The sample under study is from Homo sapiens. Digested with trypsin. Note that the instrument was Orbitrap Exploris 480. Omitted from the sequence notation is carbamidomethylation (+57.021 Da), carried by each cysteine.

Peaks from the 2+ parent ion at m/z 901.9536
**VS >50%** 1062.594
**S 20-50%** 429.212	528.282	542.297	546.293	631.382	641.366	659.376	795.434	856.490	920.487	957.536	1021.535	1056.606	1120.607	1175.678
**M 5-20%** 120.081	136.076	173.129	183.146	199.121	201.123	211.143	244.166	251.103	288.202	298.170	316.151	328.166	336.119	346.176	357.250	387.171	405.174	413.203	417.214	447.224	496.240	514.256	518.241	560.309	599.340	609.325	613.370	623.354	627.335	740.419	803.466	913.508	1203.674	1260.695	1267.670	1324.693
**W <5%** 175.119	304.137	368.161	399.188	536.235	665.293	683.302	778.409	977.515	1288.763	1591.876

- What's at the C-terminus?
  Arginine, symbol R.

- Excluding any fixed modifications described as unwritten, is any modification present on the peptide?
  Yes. Mods: oxidation on M13.

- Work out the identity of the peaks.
  imm(F) 120.081
imm(Y) 136.076
a2 173.129
y1 175.119
b2 201.123
y2 288.202
b3 316.151
internal-DYG 336.119
internal-YGF 368.161
b5 536.235
b6-H2O 665.293
b6 683.302
y8-CH4SO 856.490
y8 920.487
y9-CH4SO 957.536
y9 1021.535
y10-CH4SO 1056.606
y10 1120.607
y11-CH4SO 1203.674
y12-CH4SO 1260.695
y11 1267.670
y12 1324.693

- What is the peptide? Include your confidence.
  1. SLDYGFVTPLTSM[Oxidation]SIR (high, 98%)

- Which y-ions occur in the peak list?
  y1, y2, y8, y9, y10, y11 and y12.

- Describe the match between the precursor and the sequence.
  From the calculated m/z, 901.9533, an error of +0.3 ppm follows.